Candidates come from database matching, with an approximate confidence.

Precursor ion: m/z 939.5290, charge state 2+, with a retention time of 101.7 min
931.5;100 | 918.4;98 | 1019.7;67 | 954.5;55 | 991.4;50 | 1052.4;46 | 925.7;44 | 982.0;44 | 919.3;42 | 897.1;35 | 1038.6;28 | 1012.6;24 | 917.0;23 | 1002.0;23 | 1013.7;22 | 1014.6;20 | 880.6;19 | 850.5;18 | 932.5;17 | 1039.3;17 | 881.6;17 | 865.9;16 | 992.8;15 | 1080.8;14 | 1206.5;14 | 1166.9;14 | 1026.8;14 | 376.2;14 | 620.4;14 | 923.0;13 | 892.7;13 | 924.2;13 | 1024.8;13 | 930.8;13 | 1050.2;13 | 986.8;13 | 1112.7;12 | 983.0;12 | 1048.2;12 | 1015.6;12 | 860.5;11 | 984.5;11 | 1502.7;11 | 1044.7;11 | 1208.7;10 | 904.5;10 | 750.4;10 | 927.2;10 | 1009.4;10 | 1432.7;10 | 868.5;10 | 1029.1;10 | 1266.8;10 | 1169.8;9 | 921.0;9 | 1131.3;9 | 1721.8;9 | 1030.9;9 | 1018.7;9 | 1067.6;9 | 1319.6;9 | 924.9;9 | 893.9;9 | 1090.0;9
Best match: [TMT6plex]-FAAC[Nethylmaleimide]TVEEILAK[TMT6plex]
Confidence: possible
Precursor neutral mass: 1877.043 Da
Fragment assignments: 376.2 y1, 930.8 precursor-H2O++, 931.5 y6, 932.5 y6 M+1, 1012.6 y7-H2O, 1502.7 b11

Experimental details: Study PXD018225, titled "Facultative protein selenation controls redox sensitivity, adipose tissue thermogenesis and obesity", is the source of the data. Taxonomy: Mus musculus. Peptides were produced with trypsin as the protease. The measurements used LTQ Orbitrap Velos as the mass spectrometer and CID for fragmentation. Fragment m/z values are accurate only to about 0.5.